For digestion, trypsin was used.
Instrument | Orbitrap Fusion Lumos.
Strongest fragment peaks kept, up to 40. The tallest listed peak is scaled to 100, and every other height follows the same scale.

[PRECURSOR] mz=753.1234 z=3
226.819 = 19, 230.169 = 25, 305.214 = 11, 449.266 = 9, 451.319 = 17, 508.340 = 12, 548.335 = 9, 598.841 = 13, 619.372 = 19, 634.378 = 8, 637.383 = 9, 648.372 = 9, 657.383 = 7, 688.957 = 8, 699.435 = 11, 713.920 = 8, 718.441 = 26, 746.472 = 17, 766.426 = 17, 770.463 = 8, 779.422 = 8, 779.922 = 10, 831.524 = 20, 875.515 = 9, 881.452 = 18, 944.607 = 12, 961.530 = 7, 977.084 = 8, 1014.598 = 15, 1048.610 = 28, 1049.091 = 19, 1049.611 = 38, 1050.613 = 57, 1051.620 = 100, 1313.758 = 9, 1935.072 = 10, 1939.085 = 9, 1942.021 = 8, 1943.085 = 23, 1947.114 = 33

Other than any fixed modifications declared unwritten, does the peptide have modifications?
The answer is yes: a TMTpro tag on the N-terminus, a TMTpro tag on K8 and a TMTpro tag on K13.

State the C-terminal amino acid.
It is lysine (K).

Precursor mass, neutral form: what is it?
Multiplying (m/z − 1.00728) by 3 gives a neutral mass of 2256.348 Da.

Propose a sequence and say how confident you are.
(tmtpro)-GSVAVLIK(tmtpro)DEEGK(tmtpro)
Conf.: high

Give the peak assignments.
y1 (451.319); y2 (508.340); y3 (637.383); y4 (766.426); y5 (881.452); y6 (1313.758); y6²⁺ (657.383); y7²⁺ (713.920); y8²⁺ (770.463); b2 (449.266); b3 (548.335); b4 (619.372); b5 (718.441); b6 (831.524); b7 (944.607); b8²⁺ (688.957); b9²⁺ (746.472); b11²⁺ (875.515); y6-H2O²⁺ (648.372); tag ion (305.214)

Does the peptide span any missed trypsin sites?
Missed cleavage count: 1; located after K8.

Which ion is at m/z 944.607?
m/z 944.607 is due to b7, that is, the first 7 residues (GSVAVLI), charge 1+.